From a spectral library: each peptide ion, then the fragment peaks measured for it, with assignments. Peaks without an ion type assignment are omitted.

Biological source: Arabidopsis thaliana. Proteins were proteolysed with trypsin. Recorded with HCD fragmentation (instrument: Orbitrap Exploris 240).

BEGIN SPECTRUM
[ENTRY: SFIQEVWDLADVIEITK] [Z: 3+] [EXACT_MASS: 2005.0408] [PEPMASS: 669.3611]
120.08   10000 (imm F)
129.10   1896 (y(1)-H2O)
159.09   8267 (imm W)
185.13   1272 (int. LA)
207.11   6182 (a(2))
235.11   5049 (b(2))
242.15   1877 (int. IQ)
243.13   1379 (int. IE)
248.16   2783 (y(2))
258.11   1215 (int. QE)
348.19   994 (b(3))
361.25   2729 (y(3))
490.29   2373 (y(4))
603.37   3660 (y(5))
605.29   3254 (b(5))
704.36   2308 (b(6))
817.47   5713 (y(7))
888.51   5630 (y(8))
END SPECTRUM
How sure: good
Alternative assignments: SFIQEVWNLADVIEITK via the M+1 peak - speculative

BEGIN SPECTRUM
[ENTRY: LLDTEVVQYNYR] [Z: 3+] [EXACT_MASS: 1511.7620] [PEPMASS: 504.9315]
136.08   10000 (imm Y)
175.12   5746 (y(1))
199.18   7197 (a(2))
227.18   2682 (b(2))
452.22   2090 (y(3))
572.29   1799 (b(5))
615.29   9140 (y(4))
726.33   2897 (y(5)-NH3)
743.35   9089 (y(5))
842.41   3880 (y(6))
END SPECTRUM
How sure: firm

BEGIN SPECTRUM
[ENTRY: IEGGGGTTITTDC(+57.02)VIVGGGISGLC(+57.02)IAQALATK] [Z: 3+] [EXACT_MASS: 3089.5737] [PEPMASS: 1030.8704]
129.10   1522 (y(1)-H2O)
130.09   1064 (y(1)-NH3)
133.04   1105 (imm C(cam))
147.11   3174 (y(1))
215.14   904 (a(2))
243.14   1367 (b(2))
248.16   2700 (y(2))
271.14   1396 (int. AQA)
285.16   998 (int. GGGI)
301.19   8374 (y(3)-H2O)
319.20   4636 (y(3))
384.23   1006 (int. IAQA)
432.28   1870 (y(4))
503.32   2090 (y(5))
631.38   1932 (y(6))
655.31   2220 (b(8)-H2O)
673.32   1809 (b(8))
702.42   4294 (y(7))
768.39   2390 (b(9)-H2O)
786.40   3213 (b(9))
869.44   1132 (b(10)-H2O)
887.45   1461 (b(10))
975.53   5928 (y(9))
1088.61   1796 (y(10))
1103.52   1426 (b(12))
1145.64   6904 (y(11))
1232.67   10000 (y(12))
1263.56   1996 (b(13))
1344.62   1573 (b(14)-H2O)
1362.63   4043 (b(14))
1402.78   1290 (y(14))
1459.78   2032 (y(15))
1475.70   1620 (b(15))
1516.82   5664 (y(16))
1615.89   1912 (y(17))
END SPECTRUM
How sure: firm

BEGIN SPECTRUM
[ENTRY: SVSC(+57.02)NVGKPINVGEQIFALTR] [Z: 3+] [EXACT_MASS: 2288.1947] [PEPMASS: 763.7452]
120.08   3858 (imm F)
133.04   1052 (imm C(cam))
159.11   10000 (a(2))
169.10   690 (b(2)-H2O)
175.12   2293 (y(1))
183.15   1523 (int. PI-CO)
186.12   2662 (y(3)-H2O++)
187.11   3256 (b(2))
211.15   827 (int. PI)
214.12   1310 (int. NV)
215.14   901 (int. LT)
228.14   647 (int. IN)
248.07   1251 (int. SC(+57.02))
276.17   931 (y(2))
315.13   662 (int. GEQ)
325.19   986 (int. PIN)
362.12   1151 (int. SC(+57.02)N)
389.25   658 (y(3))
460.29   1259 (y(4))
461.19   1341 (int. VSC(+57.02)N)
607.36   4614 (y(5))
629.29   697 (b(6)-H2O)
647.30   680 (b(6))
720.45   2854 (y(6))
821.98   1180 (y(15)++)
848.51   2233 (y(7))
928.54   950 (y(17)++)
977.55   1082 (y(8))
1008.55   735 (y(18)++)
1017.55   774 (y(9)-NH3)
1034.57   4686 (y(9))
1043.55   830 (y(19)-NH3++)
1052.06   1886 (y(19)++)
1133.64   986 (y(10))
1247.69   945 (y(11))
1457.83   2129 (y(13))
END SPECTRUM
How sure: firm